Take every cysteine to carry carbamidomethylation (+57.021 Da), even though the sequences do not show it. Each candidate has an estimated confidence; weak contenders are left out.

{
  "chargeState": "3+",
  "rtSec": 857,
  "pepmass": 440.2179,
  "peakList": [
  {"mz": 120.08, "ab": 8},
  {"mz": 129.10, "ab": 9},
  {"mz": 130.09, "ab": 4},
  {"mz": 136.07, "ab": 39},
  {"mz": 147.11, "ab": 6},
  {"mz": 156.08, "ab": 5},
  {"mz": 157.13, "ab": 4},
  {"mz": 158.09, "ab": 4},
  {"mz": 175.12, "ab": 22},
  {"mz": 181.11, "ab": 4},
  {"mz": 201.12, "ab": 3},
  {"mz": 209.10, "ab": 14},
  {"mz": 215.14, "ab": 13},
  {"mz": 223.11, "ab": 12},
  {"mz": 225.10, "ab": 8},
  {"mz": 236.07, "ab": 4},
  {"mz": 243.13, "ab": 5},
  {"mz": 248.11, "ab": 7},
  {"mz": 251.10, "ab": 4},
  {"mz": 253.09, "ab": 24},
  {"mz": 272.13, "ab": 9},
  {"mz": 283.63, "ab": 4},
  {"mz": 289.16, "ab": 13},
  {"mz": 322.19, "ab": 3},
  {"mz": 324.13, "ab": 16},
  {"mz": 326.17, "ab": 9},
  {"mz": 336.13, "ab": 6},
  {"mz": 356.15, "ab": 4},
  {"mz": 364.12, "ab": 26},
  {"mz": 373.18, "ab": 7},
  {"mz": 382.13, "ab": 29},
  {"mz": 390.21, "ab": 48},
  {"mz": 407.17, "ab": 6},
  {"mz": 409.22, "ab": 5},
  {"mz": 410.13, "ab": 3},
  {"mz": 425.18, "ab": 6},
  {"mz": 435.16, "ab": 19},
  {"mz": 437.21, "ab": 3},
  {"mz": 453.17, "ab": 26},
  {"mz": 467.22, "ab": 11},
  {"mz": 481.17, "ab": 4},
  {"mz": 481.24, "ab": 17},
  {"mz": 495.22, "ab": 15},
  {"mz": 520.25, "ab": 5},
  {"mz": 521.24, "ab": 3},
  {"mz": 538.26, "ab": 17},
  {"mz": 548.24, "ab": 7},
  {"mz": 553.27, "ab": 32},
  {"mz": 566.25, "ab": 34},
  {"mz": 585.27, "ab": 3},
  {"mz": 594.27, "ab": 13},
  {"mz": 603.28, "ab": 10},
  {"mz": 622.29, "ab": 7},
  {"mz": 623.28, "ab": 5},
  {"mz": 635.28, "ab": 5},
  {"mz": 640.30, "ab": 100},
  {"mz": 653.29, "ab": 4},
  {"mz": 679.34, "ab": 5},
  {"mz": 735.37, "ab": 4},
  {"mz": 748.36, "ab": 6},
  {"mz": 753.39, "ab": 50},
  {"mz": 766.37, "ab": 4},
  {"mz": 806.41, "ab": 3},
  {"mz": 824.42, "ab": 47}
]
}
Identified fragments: imm(Y) (136.07), y(1)-NH3 (158.09), y(1) (175.12), internal-HA-CO (181.11), internal-IS (201.12), internal-HA (209.10), a(2) (215.14), internal-SY-CO (223.11), internal-DH-CO (225.10), b(2) (243.13), b(4)^2+ (248.11), internal-SY (251.10), internal-DH (253.09), y(2)-NH3 (272.13), b(5)^2+ (283.63), y(2) (289.16), internal-HAI (322.19), internal-DHA (324.13), internal-EDH-H2O (364.12), y(3)-NH3 (373.18), internal-EDH (382.13), y(3) (390.21), internal-HAIS (409.22), internal-DHAI (437.21), internal-EDHA (453.17), a(4) (467.22), y(8)^2+ (481.24), b(4) (495.22), a(5) (538.26), b(5)-H2O (548.24), y(4) (553.27), b(5) (566.25), y(10)-H2O^2+ (594.27), y(10)^2+ (603.28), y(5)-H2O (622.29), y(5)-NH3 (623.28), y(5) (640.30), b(6) (679.34), y(6)-H2O (735.37), b(7)-H2O (748.36), y(6) (753.39), b(7) (766.37), y(7)-H2O (806.41), y(7) (824.42)
Proposed peptide: IEDHAISYTNR (confidence 99%)
Formula: C56H87N17O20
Calculated monoisotopic mass: 1317.6313 Da
Mass error: +0.4 ppm
Share of listed intensity explained: 86%
Measured neutral mass: 1317.632 Da
Order not fixed by the main ion series: none

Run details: Conditions of this sample: organism: mouse gut microbiome with Escherichia coli spike-in; material: feces peptides spiked with E. coli peptides; treatment: 13C-labeled E. coli peptide spike-in; dose: 50 atom% 13C. The enzyme used for digestion was trypsin. Spectra from Orbitrap Fusion, fragmentation method HCD.